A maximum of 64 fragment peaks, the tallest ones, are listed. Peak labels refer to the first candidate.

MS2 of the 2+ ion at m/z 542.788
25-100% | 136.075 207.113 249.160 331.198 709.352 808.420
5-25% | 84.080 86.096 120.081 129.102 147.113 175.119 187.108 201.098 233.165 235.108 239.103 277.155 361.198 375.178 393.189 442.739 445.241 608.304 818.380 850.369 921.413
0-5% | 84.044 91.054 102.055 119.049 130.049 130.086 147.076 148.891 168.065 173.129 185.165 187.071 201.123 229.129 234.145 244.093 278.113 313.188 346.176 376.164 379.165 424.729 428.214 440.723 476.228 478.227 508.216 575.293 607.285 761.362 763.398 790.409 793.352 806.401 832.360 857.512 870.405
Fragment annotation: 147.11 -> y1, 234.15 -> y2, 331.20 -> y3, 445.24 -> y4, 608.30 -> y5, 709.35 -> y6, 808.42 -> y7, 277.16 -> b2, 129.10 -> y1-H2O, 130.09 -> y1-NH3, 313.19 -> y3-H2O, 428.21 -> y4-NH3, 346.18 -> y6-H2O 2+, 790.41 -> y7-H2O, 249.16 -> a2, 173.13 -> VT-CO internal, 201.12 -> VT internal, 278.11 -> YN internal, 379.17 -> TYN internal, 478.23 -> VTYN internal, 84.08 -> immonium K-NH3, 86.10 -> immonium L/I, 136.08 -> immonium Y
ID: YIVTYNPSK
Probability: 99%
PTMs: none
Formula: C51H77N11O15
Calculated monoisotopic mass: 1083.5601 Da
Matched intensity: 66%
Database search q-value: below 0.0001
Source protein: Protein root UVB sensitive 6 (KIW84_040022, A0A9D4X413)
Species: Pisum sativum
Measured neutral mass: 1083.561 Da

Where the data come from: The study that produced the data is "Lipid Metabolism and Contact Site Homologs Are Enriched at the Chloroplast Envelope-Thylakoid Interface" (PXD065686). Species of origin: Lathyrus oleraceus. The sample: material: chloroplast membrane fraction; extract: sucrose gradient membrane fraction, in-gel tryptic digest. Digestion protease: trypsin. MS used: Orbitrap Eclipse.